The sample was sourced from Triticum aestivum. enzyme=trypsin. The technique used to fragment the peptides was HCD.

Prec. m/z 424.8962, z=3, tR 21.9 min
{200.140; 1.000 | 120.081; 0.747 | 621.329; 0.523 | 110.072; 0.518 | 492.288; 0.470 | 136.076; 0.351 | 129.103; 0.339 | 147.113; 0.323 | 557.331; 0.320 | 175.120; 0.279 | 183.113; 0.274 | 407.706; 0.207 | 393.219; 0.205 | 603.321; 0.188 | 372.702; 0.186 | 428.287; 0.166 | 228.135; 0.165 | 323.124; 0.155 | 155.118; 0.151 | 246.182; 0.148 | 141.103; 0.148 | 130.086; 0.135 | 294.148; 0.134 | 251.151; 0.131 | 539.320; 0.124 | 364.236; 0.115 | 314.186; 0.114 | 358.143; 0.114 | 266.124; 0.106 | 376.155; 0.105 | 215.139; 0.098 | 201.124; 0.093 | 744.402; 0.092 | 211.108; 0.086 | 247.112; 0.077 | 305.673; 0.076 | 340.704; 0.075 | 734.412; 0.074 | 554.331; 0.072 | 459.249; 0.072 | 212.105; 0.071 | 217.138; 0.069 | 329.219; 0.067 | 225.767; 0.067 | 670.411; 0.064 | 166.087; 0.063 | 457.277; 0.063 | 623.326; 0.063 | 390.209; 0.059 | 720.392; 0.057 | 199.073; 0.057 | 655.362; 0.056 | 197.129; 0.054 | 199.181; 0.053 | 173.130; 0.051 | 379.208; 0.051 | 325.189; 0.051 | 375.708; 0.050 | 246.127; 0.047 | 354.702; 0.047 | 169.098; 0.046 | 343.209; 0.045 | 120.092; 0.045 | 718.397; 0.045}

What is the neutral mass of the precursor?
Evaluating 3 × (m/z − 1.00728) gives 1271.667 Da.

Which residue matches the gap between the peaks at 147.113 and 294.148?
Between the peaks lies a gap of 147.035, matching methionine (M) with oxidation, for which the residue mass is 147.035.

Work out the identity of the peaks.
147.113,y1 +K
294.148,y2 +M[Oxidation]
364.236,b3 +LLH
492.288,b4 +Q
655.362,b5 +Y
129.103,y1-H2O
130.086,y1-NH3
390.209,y3-NH3
457.277,y4-CH4SO
554.331,y5-CH4SO
734.412,b6-H2O
199.181,a2
325.189,int PNI
379.208,int LHQ
110.072,imm. H
136.076,imm. Y

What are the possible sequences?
{"LLHQYPNIM[Oxidation]K": "98%"}

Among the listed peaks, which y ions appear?
y1 and y2.

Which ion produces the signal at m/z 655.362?
m/z: 655.362 | Ion: b5 | Description: the first 5 residues (LLHQY), charge 1+

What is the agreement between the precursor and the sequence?
The mass error is -2.2 ppm, as the calculated m/z is 424.8972.